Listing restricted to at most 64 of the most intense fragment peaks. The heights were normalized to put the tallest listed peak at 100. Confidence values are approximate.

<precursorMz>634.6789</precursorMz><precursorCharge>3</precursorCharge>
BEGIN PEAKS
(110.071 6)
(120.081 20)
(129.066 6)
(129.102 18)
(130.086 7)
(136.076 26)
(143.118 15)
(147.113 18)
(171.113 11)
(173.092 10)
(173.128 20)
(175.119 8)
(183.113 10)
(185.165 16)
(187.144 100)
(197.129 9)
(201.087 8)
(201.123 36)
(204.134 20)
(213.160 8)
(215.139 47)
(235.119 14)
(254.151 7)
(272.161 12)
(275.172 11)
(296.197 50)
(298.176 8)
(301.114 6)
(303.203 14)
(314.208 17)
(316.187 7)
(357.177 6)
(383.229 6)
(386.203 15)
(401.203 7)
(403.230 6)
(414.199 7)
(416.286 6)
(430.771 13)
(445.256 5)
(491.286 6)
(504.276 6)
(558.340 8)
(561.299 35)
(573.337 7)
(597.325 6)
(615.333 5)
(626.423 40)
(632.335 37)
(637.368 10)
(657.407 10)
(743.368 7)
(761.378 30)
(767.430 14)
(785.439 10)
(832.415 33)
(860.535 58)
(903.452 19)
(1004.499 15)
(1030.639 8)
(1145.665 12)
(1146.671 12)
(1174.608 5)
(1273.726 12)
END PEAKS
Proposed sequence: TLTLADLGLTAAEAGTQGAK
Reliability: 99%
Alternatives: n/a
PTMs: none
Molecular formula: C81H140N22O30
Error: +2.3 ppm
Matched intensity: 56%
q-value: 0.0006
Measured neutral mass: 1901.015 Da
Residues whose order the peaks leave open: T1-L2, L4-D6, G18-A19
Annotated peaks: y1 = 147.11, y3 = 275.17, y4 = 403.23, y5 = 504.28, y6 = 561.30, y7 = 632.34, y8 = 761.38, y9 = 832.42, y10 = 903.45, y11 = 1004.50, y13 = 1174.61, b2 = 215.14, b3 = 316.19, b6 = 615.33, b8 = 785.44, y1-H2O = 129.10, y1-NH3 = 130.09, y2-NH3 = 201.12, y4-NH3 = 386.20, y8-H2O = 743.37, b2-H2O = 197.13, b3-H2O = 298.18, b6-H2O = 597.33, b8-H2O = 767.43, a2 = 187.14, int AG = 129.07, int LG-CO = 143.12, int LG = 171.11, int TA = 173.09, int AE = 201.09, int GLT-H2O = 254.15, int GLT = 272.16, int ADLG = 357.18, int TLAD = 401.20

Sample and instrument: The proteins were cleaved with trypsin. Recorded with HCD fragmentation (instrument: Orbitrap Exploris 480).